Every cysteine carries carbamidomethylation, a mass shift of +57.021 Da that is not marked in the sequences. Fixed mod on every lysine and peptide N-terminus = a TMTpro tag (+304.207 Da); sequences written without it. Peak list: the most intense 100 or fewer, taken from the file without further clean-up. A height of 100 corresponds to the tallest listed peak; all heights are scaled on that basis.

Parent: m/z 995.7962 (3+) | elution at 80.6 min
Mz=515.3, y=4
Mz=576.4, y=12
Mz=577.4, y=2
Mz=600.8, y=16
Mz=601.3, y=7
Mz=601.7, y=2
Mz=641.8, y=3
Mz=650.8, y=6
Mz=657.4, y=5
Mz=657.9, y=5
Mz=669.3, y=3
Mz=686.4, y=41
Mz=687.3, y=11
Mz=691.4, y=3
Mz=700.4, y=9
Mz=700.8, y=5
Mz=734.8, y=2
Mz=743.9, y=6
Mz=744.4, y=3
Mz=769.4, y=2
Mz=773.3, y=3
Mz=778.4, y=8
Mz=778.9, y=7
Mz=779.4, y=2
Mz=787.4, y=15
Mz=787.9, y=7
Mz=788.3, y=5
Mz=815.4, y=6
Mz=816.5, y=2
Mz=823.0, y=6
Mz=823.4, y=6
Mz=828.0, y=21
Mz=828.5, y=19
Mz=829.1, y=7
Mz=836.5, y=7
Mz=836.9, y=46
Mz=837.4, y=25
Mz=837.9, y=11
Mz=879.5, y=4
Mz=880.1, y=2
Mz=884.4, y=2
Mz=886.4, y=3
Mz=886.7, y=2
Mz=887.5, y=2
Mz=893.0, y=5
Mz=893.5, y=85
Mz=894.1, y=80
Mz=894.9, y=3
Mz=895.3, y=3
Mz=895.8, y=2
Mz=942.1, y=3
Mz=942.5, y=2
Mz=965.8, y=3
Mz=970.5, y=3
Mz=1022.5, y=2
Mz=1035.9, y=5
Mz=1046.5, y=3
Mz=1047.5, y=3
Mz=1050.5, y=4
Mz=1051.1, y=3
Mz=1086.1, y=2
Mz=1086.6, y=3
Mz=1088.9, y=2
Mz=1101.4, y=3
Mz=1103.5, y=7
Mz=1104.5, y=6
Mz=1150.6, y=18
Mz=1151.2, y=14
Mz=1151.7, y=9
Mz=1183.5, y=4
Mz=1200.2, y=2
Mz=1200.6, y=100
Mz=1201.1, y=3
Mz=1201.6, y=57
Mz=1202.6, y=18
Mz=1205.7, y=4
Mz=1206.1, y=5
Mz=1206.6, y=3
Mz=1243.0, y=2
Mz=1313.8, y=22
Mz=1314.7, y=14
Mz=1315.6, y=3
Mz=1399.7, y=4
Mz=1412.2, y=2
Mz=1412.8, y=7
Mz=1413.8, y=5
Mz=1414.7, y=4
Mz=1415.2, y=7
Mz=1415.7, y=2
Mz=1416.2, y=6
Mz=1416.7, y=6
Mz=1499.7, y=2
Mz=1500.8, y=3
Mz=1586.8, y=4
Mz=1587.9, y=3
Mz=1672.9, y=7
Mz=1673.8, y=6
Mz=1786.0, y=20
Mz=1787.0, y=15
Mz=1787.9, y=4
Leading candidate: RDPCGCYSVSSVLPGCAEPWNNR
Probability: 0.99
Theoretical neutral mass: 2984.3652 Da
Precursor error: +0.5 ppm
Bond coverage: 11 of 22
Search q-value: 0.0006
Measured neutral mass: 2984.367 Da
What each peak is:
m/z 686.4: y5
m/z 886.4: y7
m/z 1046.5: y8
m/z 1103.5: y9
m/z 1200.6: y10
m/z 600.8: y10^2
m/z 1313.8: y11
m/z 657.4: y11^2
m/z 1412.8: y12
m/z 1499.7: y13
m/z 1586.8: y14
m/z 1205.7: y21^2
m/z 576.4: b2
m/z 1399.7: b9
m/z 700.4: b9^2
m/z 787.4: b11^2
m/z 1672.9: b12
m/z 836.9: b12^2
m/z 1786.0: b13
m/z 893.5: b13^2
m/z 942.1: b14^2
m/z 1086.1: b17^2
m/z 1150.6: b18^2
m/z 828.0: b12-H2O^2
m/z 577.4: b2 M+1
m/z 687.3: y5 M+1
m/z 1104.5: y9 M+1
m/z 1314.7: y11 M+1
m/z 1413.8: y12 M+1
m/z 1587.9: y14 M+1
m/z 1673.8: b12 M+1
m/z 1787.0: b13 M+1

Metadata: In terms of species, the sample is from Macaca mulatta. Recorded for this sample: run type: fraction series; material: seminal fluid; mixed conditions: pre-THC, moderate THC, heavy THC and post-discontinuation samples plus pooled reference. Protease for the digest: trypsin. Instrument of acquisition: Orbitrap Fusion. The fragment scans are low resolution (about ±0.5 m/z).